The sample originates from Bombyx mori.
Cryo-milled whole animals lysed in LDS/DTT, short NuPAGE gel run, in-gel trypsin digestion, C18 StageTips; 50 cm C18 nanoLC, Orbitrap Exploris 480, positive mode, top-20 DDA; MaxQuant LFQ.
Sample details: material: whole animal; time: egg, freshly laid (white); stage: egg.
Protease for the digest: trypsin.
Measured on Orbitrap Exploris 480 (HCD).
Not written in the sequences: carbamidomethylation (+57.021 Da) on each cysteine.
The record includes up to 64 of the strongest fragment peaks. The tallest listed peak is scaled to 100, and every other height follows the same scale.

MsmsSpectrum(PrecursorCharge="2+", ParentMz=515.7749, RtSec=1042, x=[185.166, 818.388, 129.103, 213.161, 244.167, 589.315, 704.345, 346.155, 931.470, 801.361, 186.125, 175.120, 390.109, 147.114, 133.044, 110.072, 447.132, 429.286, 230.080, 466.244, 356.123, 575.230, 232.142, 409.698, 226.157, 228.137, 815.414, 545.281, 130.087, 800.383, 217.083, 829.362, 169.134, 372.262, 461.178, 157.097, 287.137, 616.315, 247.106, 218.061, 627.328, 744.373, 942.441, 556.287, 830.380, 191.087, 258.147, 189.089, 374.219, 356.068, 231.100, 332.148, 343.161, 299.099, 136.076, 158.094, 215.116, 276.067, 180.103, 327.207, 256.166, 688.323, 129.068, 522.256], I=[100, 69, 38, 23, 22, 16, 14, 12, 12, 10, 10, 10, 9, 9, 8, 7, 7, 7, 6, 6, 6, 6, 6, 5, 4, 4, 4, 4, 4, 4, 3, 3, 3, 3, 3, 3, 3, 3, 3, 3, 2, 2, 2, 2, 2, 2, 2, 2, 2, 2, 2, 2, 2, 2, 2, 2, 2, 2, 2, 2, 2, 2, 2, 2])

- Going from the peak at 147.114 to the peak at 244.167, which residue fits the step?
  A residue mass of 97.053, that of proline (P), matches the observed gap of 97.053.

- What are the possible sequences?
  VINDCGKPK (near certain)

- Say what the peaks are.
  147.11	y1
244.17	y2
372.26	y3
429.29	y4
589.32	y5
704.35	y6
818.39	y7
409.70	y7(2+)
931.47	y8
466.24	y8(2+)
213.16	b2
327.21	b3
129.10	y1-18
130.09	y1-17
226.16	y2-18
800.38	y7-18
801.36	y7-17
185.17	a2
186.13	int(GK)
218.06	int(CG)
228.14	int(IN)
230.08	int(ND)
276.07	int(DC)
346.16	int(CGK)
390.11	int(NDC)
447.13	int(NDCG)
133.04	immonium C(cam)

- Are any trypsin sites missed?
  No, none.

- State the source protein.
  Heat shock protein 70 (A0A8R1WLW2), residues 91 to 99 (shared; other genes: 5).

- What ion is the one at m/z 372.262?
  m/z 372.262, ion y3, the last 3 residues (KPK), charge 1+.